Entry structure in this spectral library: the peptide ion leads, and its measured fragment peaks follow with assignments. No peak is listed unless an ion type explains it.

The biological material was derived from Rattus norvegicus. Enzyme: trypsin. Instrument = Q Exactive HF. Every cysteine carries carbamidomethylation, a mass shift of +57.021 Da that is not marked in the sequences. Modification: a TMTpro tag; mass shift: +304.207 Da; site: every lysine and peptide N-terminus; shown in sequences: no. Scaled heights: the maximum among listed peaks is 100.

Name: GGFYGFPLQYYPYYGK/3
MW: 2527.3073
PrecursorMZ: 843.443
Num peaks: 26
120.081 22 imm F
136.076 20 imm Y
183.149 9 int. PL-CO
211.144 9 int. PL
233.128 12 int. YP-CO
261.123 9 int. YP
305.214 3 intact tag
339.203 28 int. PLQ
424.187 3 int. YYP
451.320 9 y1+
502.266 5 int. PLQY
508.341 28 y2+
566.325 10 b3+
671.405 29 y3+
729.389 12 b4+
786.411 52 b5+
834.468 12 y4+
905.484 28 a6+
931.522 59 y5+
933.478 100 b6+
1030.531 6 b7+
1094.585 9 y6+
1115.621 3 a8+
1143.616 12 b8+
1271.675 8 b9+
1434.738 10 b10+
Confidence in the match: 99%